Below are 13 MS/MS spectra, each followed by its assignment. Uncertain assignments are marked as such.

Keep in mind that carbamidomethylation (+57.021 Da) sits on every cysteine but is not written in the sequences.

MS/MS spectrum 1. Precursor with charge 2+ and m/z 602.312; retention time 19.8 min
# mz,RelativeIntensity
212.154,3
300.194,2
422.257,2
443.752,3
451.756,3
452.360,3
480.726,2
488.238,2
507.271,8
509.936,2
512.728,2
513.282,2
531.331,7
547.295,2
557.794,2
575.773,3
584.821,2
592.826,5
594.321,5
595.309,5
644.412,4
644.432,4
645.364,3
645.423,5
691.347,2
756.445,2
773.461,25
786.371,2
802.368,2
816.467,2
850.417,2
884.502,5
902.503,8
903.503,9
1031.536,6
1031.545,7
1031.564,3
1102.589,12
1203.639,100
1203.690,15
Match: TAEEELERVK
Confidence: firm, 98%
Calculated mass: 1202.6143 Da
Intensity explained: 65%
Cleavages seen: 6 of 9
Measured neutral mass: 1202.609 Da
Matched peaks: y7 2+ = 451.76, y8-H2O 2+ = 507.27, y4 = 531.33, y5 = 644.41, y6 = 773.46, y7 = 902.50, y7 13C = 903.50, y8 = 1031.55, y9 = 1102.59, prec = 1203.64

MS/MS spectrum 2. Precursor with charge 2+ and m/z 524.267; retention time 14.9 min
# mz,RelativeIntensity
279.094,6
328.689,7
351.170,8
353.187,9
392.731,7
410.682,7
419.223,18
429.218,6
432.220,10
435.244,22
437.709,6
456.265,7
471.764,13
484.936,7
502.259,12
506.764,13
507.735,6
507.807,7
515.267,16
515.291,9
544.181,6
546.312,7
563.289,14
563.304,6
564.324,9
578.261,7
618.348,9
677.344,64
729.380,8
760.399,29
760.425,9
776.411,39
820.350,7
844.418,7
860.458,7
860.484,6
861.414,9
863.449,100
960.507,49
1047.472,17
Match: SPSVNQPYR
Confidence: good, 90%
Calculated mass: 1046.5145 Da
Intensity explained: 53%
Cleavages seen: 6 of 8
Measured neutral mass: 1046.519 Da
Matched peaks: b4-H2O = 353.19, y7 2+ = 432.22, y3 = 435.24, prec-H2O 2+ = 515.27, y4 = 563.29, y5 = 677.34, y6 = 776.41, y7 = 863.45, y8 = 960.51

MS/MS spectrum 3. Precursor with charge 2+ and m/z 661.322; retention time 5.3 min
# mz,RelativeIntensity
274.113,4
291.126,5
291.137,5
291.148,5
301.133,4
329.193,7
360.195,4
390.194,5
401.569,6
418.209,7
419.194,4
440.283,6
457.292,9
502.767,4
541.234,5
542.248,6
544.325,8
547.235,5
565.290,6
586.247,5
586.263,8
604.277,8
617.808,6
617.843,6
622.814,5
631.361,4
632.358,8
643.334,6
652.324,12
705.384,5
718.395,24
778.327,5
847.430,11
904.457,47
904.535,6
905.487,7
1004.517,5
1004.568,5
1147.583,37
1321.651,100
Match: no peptide assigned
Measured neutral mass: 1320.629 Da

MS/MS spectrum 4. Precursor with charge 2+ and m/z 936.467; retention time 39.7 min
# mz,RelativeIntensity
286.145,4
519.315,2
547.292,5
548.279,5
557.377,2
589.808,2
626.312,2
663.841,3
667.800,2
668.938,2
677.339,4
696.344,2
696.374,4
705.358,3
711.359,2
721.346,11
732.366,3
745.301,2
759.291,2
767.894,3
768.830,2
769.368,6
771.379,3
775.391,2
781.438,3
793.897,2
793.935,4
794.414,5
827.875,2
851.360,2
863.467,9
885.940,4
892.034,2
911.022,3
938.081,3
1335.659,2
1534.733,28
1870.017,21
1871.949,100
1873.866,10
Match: no reliable match
Measured neutral mass: 1870.919 Da

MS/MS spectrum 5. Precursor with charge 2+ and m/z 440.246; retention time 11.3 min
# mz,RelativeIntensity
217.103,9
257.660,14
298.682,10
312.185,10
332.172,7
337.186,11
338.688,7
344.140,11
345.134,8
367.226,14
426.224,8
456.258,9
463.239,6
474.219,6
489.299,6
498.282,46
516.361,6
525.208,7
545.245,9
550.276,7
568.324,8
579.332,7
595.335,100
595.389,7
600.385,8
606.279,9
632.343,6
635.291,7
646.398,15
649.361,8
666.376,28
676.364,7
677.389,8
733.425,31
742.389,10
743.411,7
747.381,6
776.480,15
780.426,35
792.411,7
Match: VNAPSVHR
Confidence: tentative, 55%
Runners-up: anything else (tentative, 45%)
Measured neutral mass: 878.477 Da
Matched peaks: y4 = 498.28, y5 = 595.34, y6 = 666.38, y7 = 780.43

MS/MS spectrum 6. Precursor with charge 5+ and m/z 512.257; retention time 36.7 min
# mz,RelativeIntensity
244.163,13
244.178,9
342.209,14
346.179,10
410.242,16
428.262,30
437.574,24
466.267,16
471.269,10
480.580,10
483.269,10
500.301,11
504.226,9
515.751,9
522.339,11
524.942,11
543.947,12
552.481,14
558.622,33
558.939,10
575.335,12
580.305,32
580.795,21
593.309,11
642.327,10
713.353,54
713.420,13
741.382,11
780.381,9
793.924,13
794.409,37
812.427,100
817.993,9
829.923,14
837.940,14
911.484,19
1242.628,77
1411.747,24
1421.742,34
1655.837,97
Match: unassigned
Measured neutral mass: 2556.249 Da

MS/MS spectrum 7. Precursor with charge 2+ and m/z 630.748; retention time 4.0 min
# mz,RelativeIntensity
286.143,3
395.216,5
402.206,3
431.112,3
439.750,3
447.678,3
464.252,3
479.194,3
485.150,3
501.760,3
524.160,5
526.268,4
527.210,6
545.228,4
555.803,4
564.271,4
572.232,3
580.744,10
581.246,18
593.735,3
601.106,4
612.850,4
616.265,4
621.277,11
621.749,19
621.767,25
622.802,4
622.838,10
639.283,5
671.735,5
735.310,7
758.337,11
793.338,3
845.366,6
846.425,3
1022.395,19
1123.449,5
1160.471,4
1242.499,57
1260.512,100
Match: HTGDDESCSPR
Confidence: fair, 70%
Runners-up: anything else (speculative, 30%)
Measured neutral mass: 1259.481 Da
Matched peaks: prec-H2O 2+ = 621.75, y6 = 735.31, y9 = 1022.40, y10 = 1123.45

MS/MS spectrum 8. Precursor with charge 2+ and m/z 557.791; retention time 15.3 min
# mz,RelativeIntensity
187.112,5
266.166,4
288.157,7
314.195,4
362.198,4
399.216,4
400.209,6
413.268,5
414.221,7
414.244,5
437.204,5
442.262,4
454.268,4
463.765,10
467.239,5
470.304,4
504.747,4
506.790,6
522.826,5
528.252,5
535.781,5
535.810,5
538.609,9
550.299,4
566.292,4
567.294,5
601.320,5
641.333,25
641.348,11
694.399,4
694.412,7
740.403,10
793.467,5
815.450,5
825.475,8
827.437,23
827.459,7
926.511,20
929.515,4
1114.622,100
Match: none found
Measured neutral mass: 1113.567 Da

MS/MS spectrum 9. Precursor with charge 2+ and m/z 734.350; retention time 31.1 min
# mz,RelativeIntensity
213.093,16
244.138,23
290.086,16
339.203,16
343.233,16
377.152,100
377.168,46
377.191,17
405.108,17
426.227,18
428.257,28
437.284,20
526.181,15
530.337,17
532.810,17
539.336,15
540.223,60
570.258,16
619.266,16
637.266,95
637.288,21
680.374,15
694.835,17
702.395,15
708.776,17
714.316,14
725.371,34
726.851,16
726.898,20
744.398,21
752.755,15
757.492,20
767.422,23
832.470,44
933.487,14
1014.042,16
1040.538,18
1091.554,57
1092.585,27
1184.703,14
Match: KTLATCGVPYPTC
Confidence: tentative, 55%
Runners-up: anything else (tentative, 45%)
Measured neutral mass: 1466.685 Da
Matched peaks: b3 = 343.23, y3 = 377.15, y4 = 540.22, y5-H2O = 619.27, y5 = 637.27, b10 = 1091.55

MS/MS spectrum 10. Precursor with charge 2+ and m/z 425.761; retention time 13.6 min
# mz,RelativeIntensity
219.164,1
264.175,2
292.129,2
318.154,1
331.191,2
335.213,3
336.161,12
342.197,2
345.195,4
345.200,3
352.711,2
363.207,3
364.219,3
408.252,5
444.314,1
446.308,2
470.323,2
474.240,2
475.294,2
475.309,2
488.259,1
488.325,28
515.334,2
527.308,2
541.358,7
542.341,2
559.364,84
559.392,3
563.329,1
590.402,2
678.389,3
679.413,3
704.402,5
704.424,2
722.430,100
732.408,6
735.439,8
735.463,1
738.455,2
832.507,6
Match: KYATVIR
Confidence: fair, 75%
Runners-up: anything else (speculative, 25%)
Measured neutral mass: 849.507 Da
Matched peaks: a2 = 264.18, a3 = 335.21, int(YAT) = 336.16, b3-H2O = 345.20, y6-H2O 2+ = 352.71, b3 = 363.21, y4 = 488.33, y5-H2O = 541.36, y5-NH3 = 542.34, y5 = 559.36, b5 = 563.33, y6-H2O = 704.42, y6 = 722.43

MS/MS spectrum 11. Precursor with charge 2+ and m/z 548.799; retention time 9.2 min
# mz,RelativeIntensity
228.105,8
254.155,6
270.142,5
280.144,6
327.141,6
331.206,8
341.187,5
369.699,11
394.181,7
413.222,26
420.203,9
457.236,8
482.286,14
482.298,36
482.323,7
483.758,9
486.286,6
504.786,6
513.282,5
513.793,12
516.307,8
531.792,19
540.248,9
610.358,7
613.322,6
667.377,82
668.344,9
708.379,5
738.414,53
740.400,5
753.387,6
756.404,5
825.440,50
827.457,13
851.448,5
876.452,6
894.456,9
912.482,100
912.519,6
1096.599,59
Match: not identified
Measured neutral mass: 1095.583 Da

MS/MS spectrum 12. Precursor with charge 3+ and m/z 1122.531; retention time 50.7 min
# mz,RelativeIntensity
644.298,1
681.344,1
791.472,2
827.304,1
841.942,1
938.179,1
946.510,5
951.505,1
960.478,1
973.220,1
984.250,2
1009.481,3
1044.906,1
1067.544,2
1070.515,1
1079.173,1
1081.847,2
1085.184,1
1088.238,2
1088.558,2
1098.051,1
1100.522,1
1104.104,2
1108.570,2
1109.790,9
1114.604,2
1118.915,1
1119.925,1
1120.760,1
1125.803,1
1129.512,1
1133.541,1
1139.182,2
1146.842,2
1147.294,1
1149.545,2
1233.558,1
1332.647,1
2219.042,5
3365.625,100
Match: unknown
Measured neutral mass: 3364.571 Da

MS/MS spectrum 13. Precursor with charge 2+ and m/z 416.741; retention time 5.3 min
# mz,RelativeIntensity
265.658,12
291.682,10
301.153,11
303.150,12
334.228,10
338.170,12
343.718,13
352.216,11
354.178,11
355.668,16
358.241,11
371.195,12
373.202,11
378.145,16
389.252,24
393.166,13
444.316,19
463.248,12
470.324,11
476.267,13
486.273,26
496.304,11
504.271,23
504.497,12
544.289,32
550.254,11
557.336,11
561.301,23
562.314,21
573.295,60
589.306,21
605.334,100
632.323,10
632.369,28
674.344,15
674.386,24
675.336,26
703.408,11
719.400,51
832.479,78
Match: no peptide assigned
Measured neutral mass: 831.467 Da

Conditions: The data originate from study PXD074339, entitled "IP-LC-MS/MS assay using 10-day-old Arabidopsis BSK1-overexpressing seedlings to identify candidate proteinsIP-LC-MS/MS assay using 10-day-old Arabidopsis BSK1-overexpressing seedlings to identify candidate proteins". The sample is from Arabidopsis thaliana. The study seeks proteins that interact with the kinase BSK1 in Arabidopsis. Conditions of this sample: material: seedlings; time: 10 days; extract: anti-GFP immunoprecipitation. The proteins underwent trypsin digestion. Acquisition: CID on timsTOF Pro.